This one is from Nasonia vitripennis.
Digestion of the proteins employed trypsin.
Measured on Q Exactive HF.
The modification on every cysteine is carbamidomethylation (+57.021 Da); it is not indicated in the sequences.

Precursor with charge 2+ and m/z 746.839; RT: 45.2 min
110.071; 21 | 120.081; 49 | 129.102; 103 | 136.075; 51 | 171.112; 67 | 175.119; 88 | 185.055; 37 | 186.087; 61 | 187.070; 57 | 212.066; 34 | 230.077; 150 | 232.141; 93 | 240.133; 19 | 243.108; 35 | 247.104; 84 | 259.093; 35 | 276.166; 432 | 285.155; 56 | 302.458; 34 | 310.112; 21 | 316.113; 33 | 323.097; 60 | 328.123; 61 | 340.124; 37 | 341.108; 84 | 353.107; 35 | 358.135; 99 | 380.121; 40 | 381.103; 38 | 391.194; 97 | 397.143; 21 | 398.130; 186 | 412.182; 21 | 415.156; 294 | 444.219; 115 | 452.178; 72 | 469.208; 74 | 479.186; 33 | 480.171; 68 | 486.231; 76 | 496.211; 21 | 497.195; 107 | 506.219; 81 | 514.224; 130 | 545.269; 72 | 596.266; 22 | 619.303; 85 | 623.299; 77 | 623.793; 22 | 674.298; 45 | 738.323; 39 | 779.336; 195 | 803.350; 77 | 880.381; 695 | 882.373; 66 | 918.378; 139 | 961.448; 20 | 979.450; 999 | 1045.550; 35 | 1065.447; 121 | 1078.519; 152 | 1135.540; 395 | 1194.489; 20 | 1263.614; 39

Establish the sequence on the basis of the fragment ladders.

The precursor at m/z 746.839 with charge 2+ has a neutral mass of 1491.663 Da.

Start at 19.018 (water plus a proton) and follow the y series from the C-terminus:
y1 175.119: +156.101 = R
y2 276.166: +101.047 = T
y3 391.194: +115.028 = D
y4 506.219: +115.025 = D
y5 619.303: +113.084 = L/I
y6 779.336: +160.033 = C(+57.02)
y7 880.381: +101.045 = T
y8 979.450: +99.069 = V
y9 1078.519: +99.069 = V
y10 1135.540: +57.021 = G
What remains between the final y ion and the whole peptide (MH+)? 357.13 = a gap that this step does not resolve

The b ladder begins at 1.007 (a proton) and is read from the N-terminus:
b2 230.077: +229.070 = a gap, perhaps D + N
b3 358.135: +128.058 = Q
b4 415.156: +57.021 = G
b5 514.224: +99.068 = V

From these steps alone: [229.070 Da]QGVVTCLDDTR. Leu and Ile weigh the same, so both are written L.

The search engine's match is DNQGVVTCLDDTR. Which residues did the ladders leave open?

DN accounts for the 229.070 gap (calc. 229.070).
The peptide's calculated mass is 1491.662 Da.

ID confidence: 0.99
Interpreted peaks:
175.12 → y_1
276.17 → y_2
391.19 → y_3
506.22 → y_4
619.30 → y_5
779.34 → y_6
880.38 → y_7
979.45 → y_8
1078.52 → y_9
1135.54 → y_10
230.08 → b_2
358.14 → b_3
415.16 → b_4
514.22 → b_5
961.45 → y_8-H2O
623.30 → y_11-H2O++
623.79 → y_11-NH3++
212.07 → b_2-H2O
340.12 → b_3-H2O
341.11 → b_3-NH3
397.14 → b_4-H2O
398.13 → b_4-NH3
496.21 → b_5-H2O
497.20 → b_5-NH3
596.27 → b_6-NH3
486.23 → a_5
738.32 → prec-NH3++
186.09 → internal-QG
243.11 → internal-NQ
285.16 → internal-QGV